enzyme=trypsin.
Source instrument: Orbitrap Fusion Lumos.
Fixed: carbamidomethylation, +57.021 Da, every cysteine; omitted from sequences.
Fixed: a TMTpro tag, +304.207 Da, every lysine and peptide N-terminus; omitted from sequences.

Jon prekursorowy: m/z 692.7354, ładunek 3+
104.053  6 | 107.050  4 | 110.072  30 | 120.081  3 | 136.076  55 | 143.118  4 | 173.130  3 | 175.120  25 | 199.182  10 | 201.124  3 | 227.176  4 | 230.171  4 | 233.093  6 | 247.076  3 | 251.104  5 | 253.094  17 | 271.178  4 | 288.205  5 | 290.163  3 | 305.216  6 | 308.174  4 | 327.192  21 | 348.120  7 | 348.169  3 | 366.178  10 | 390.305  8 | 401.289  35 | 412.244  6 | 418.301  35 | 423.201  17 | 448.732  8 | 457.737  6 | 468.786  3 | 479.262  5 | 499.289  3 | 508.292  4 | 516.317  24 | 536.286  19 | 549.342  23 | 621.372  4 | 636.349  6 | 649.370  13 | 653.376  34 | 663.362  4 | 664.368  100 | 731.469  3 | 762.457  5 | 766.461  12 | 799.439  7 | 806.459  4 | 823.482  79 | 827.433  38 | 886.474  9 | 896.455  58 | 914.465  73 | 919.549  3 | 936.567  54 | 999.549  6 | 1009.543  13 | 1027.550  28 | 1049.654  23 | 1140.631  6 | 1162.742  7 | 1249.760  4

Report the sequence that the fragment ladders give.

The precursor has m/z 692.7354 and charge 3+, which gives a neutral mass of 2075.184 Da.

y-ion series, C-terminus onward, starting at 19.018 (water plus a proton):
y1 175.120: +156.102 = R
y2 288.205: +113.085 = L/I
y3 401.289: +113.084 = L/I
y4 516.317: +115.028 = D
y5 653.376: +137.059 = H
y6 766.461: +113.085 = L/I
y7 823.482: +57.021 = G
y8 936.567: +113.085 = L/I
y9 1049.654: +113.087 = L/I
y10 1162.742: +113.088 = L/I
y11 1249.760: +87.018 = S
Step from the last y ion to MH+: 826.43 = a gap of unknown composition

The b series goes from the N-terminus, and its starting value is a proton (1.007):
b1 418.301: +417.294 = L/I with the terminal +304.21
b2 549.342: +131.041 = M
b3 664.368: +115.026 = D
b4 827.433: +163.065 = Y
b5 914.465: +87.032 = S
b6 1027.550: +113.085 = L/I
b7 1140.631: +113.081 = L/I

The sequence assigned to this spectrum is IMDYSLLLGIHDIIR, and its computed mass is 2075.177 Da. These steps cannot tell L from I.

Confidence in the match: 0.99
Peak identities: 664.368 (b3), 823.482 (y7), 914.465 (b5), 896.455 (b5-H2O), 136.076 (immonium Y), 936.567 (y8), 827.433 (b4), 418.301 (b1), 401.289 (y3), 653.376 (y5), 110.072 (immonium H), 1027.550 (b6), 175.120 (y1), 516.317 (y4), 549.342 (b2), 1049.654 (y9), 327.192 (y5++), 253.094 (internal-HD), 423.201 (internal-GIHD), 1009.543 (b6-H2O), 766.461 (y6), 366.178 (internal-IHD), 199.182 (internal-LL-CO), 886.474 (a5), 390.305 (a1), 799.439 (a4), 1162.742 (y10), 1140.631 (b7), 636.349 (y5-NH3), 233.093 (internal-YS-H2O), 412.244 (y7++), 104.053 (immonium M), 999.549 (a6), 305.216 (tag ion), 288.205 (y2), 479.262 (internal-IHDI), 251.104 (internal-YS), 227.176 (internal-LL), 806.459 (y7-NH3), 308.174 (internal-GIH), 1249.760 (y11), 271.178 (y2-NH3), 468.786 (y8++), 247.076 (internal-MD), 201.124 (internal-SL), 499.289 (y4-NH3), 173.130 (internal-SL-CO)